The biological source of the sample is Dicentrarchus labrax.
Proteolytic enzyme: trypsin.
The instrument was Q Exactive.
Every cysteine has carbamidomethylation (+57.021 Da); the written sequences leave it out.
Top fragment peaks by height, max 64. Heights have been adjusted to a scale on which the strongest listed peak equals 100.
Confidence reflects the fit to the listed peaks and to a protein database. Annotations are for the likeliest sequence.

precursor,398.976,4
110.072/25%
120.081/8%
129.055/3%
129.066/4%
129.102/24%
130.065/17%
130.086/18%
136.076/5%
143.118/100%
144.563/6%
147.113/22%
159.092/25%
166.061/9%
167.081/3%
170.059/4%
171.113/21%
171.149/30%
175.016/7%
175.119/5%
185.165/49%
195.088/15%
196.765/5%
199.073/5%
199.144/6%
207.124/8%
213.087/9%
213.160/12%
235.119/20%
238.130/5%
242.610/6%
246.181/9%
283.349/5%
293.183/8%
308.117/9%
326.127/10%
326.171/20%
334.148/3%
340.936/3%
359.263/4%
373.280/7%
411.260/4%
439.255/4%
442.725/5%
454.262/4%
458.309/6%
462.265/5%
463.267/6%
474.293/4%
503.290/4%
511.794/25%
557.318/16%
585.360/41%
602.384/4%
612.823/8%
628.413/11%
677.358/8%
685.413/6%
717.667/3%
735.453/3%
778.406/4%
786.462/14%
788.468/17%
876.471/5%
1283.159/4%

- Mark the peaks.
  147.113 → y1 +K
246.181 → y2 +V
359.263 → y3 +I
474.293 → y4 +D
602.384 → y5 +K
788.468 → y6 +W
463.267 → y7 2+ +H
511.794 → y8 2+ +P
612.823 → y10 2+ +SD
171.113 → b2 +GL
129.102 → y1-H2O
130.086 → y1-NH3
585.360 → y5-NH3
293.183 → y5-NH3 2+
454.262 → y7-H2O 2+
143.118 → a2
171.149 → int. VV-CO
185.165 → int. LV-CO
199.144 → int. VV
207.124 → int. PH-CO
213.087 → int. DP
213.160 → int. LV
235.119 → int. PH
110.072 → imm. H
159.092 → imm. W

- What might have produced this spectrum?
  GLVVSDPHWKDIVK
Posterior probability: 99%

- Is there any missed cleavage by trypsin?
  1, on the C-terminal side of K10.

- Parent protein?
  Chitinase domain-containing protein 1 (chid1, A0A8C4EY49), residues 47 to 60.

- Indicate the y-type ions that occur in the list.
  y1, y2, y3, y4, y5, y6, y7, y8 and y10.